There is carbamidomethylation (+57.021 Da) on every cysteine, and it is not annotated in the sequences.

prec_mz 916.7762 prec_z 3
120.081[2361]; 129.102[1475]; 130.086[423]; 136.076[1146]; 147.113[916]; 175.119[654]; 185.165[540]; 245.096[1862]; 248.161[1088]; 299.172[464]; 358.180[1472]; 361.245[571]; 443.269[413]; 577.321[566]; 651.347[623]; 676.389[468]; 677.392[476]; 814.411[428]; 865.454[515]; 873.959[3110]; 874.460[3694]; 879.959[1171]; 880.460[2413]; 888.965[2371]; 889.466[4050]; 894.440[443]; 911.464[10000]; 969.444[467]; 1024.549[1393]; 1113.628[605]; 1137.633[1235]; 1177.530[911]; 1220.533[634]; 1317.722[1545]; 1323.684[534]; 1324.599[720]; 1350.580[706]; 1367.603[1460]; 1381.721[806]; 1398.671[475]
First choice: no reliable match
Precursor neutral mass: 2747.307 Da

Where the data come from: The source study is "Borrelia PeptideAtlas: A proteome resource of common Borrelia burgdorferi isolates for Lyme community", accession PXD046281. The specimen is from Borreliella burgdorferi. Experimental condition: run type: fraction series; strain: B31-5A4; extract: total proteome, high pH reversed-phase fractionation; fraction: fraction 10.